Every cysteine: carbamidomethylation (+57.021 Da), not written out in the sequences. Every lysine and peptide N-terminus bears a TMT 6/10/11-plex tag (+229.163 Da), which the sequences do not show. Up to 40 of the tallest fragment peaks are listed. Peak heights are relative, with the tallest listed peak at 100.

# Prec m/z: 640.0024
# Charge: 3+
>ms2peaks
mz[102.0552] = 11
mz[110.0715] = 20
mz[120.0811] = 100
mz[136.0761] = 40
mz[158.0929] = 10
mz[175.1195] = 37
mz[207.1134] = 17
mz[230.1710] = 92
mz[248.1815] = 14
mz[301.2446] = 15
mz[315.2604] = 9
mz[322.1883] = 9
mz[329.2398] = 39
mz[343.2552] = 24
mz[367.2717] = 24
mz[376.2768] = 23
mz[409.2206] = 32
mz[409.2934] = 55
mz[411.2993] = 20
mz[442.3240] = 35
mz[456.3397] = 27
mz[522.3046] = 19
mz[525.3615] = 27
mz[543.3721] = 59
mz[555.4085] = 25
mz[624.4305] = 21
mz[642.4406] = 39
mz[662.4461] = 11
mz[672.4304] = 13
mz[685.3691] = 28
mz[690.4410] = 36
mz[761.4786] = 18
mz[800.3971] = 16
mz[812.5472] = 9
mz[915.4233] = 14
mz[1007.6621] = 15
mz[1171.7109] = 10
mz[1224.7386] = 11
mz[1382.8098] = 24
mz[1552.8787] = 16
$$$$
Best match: VITFANQDDYISFR
How sure: firm, 99%
Close rivals: none found
Theoretical neutral mass: 1916.9835 Da | Error: +1.0 ppm | Share of listed intensity explained: 61% | Bond coverage: 12 of 13 | Source protein: U3 small nucleolar ribonucleoprotein protein IMP4 (IMP4, Q96G21) | Order taken from the database: N6-Q7
Labelled peaks:
F immonium 120.08
Y immonium 136.08
y1-NH3 158.09
y1 175.12
whole tag 230.17
a1 301.24
y2 322.19
b1 329.24
y3 409.22
b2 442.32
y4 522.30
b3-H2O 525.36
b3 543.37
a4 662.45
b4-H2O 672.43
y5 685.37
b4 690.44
b5 761.48
y6 800.40
y7 915.42

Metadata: Organism of origin: Homo sapiens. Sample conditions: strain: iPSC line with NKX2-1 GFP and SFTPC tdTomato reporters; material: iPSC-derived alveolar epithelial type 2 cells; genotype: doxycycline-inducible KRAS G12D in AAVS1; extract: whole proteome; tmt mix: doxycycline vs vehicle. Peptides were generated by digestion with trypsin. For these measurements the instrument was Q Exactive HF-X. Note that fragments of known charge are reported as if singly charged.